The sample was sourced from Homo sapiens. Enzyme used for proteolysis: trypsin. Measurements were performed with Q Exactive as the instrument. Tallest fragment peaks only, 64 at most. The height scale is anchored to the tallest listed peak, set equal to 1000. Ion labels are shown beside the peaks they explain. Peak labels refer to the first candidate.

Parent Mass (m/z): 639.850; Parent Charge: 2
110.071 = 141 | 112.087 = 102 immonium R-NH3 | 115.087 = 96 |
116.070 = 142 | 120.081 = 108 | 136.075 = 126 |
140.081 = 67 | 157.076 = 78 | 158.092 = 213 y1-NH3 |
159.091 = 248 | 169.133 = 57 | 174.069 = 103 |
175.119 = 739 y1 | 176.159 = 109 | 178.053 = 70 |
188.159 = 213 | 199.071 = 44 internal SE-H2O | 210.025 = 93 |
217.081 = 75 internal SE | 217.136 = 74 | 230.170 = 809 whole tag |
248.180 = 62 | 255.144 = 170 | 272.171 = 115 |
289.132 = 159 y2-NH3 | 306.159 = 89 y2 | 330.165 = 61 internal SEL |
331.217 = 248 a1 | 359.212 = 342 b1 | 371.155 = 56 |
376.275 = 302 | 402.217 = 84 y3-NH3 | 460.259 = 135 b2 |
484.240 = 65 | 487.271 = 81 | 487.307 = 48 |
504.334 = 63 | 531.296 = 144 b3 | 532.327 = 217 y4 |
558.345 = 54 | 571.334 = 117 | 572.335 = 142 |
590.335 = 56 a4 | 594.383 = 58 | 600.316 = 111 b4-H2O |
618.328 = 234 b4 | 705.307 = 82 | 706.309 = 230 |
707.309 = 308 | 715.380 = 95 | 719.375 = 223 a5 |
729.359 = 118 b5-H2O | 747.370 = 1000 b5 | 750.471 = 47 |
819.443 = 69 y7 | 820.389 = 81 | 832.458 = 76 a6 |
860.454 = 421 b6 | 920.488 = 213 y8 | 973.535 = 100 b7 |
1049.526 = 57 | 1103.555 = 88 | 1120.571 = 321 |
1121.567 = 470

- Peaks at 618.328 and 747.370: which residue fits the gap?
  A difference of 129.042 is observed; it matches glutamate (E), residue mass 129.043.

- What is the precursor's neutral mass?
  By the relation M = (m/z − 1.00728) × 2, M is 1277.685 Da.

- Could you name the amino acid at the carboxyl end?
  The residue is arginine (R).

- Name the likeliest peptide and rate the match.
  [TMT6plex]-ETASELLMR, confident

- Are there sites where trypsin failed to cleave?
  There are none.